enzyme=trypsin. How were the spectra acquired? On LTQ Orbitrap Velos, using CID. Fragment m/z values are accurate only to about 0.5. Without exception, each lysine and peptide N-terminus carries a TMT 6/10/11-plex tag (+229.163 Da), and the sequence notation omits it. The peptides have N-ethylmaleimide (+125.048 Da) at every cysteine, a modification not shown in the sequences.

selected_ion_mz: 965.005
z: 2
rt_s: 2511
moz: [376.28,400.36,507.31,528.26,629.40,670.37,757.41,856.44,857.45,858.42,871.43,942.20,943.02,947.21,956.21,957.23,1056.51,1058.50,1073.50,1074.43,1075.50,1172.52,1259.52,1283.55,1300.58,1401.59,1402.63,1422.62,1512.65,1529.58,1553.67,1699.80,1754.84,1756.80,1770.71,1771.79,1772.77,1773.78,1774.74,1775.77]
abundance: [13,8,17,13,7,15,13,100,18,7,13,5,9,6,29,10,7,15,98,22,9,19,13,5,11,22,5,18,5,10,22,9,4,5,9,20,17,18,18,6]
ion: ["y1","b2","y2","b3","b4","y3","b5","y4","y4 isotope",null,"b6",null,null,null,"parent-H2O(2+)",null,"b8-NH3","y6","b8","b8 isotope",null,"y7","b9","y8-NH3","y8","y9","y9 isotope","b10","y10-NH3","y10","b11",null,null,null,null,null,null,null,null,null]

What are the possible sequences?
GLQTQNSDWYMK 99%

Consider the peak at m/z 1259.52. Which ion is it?
The annotation at m/z 1259.52 is b9, which stands for the first 9 residues (GLQTQNSDW), charge 1+.

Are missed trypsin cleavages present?
Zero missed sites.